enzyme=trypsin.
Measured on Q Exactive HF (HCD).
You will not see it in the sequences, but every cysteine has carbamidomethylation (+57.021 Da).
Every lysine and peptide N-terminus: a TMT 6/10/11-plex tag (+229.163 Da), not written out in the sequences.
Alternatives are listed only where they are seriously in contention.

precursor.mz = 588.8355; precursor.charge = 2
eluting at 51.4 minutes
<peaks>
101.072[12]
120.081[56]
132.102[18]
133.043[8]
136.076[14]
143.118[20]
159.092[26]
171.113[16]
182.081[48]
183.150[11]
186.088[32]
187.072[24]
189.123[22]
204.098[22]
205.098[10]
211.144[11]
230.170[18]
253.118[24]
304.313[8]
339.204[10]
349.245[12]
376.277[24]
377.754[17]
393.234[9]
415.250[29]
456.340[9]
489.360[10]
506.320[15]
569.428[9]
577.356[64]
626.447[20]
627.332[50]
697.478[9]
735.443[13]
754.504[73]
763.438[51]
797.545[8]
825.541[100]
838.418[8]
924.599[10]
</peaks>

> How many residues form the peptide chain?
8 amino acid residues.

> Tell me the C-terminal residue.
Glycine, G.

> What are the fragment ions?
577.356 [b3], 763.438 [b4], 186.088 [y2-H2O], 159.092 [imm(W)], 187.072 [y2-NH3], 204.098 [y2], 230.170 [cleaved tag], 506.320 [b2], 136.076 [imm(Y)], 735.443 [a4], 101.072 [imm(Q)], 339.204 [int(PLQ)], 393.234 [b1]

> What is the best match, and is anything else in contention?
* YIAWPLQG (confidence 98%)